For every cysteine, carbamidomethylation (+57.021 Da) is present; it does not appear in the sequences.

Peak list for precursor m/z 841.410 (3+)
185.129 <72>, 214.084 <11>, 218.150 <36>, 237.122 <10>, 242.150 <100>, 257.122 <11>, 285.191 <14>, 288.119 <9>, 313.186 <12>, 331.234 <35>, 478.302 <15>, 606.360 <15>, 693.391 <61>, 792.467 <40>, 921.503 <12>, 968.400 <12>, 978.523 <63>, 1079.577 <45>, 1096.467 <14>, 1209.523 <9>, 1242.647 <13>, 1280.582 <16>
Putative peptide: ALGAQDVSAHDSGAYTGEVSGAFLAK, firm, 99%
Matched intensity: 91%; Backbone bonds with an ion: 13 of 25; Observed mass: 2521.208 Da
Explained peaks: {"242.150": "b3", "185.129": "b2", "978.523": "y10", "693.391": "y7", "1079.577": "y11", "792.467": "y8", "218.150": "y2", "331.234": "y3", "1280.582": "b14", "606.360": "y6", "478.302": "y4", "285.191": "a4", "1242.647": "y12", "313.186": "b4", "921.503": "y9", "257.122": "internal GAQ", "288.119": "internal TGE"}

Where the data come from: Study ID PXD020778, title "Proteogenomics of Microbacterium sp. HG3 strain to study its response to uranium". Organism of origin: Microbacterium sp. Sample conditions: strain: HG3. The digesting enzyme was trypsin. The measurements were made on Q Exactive HF.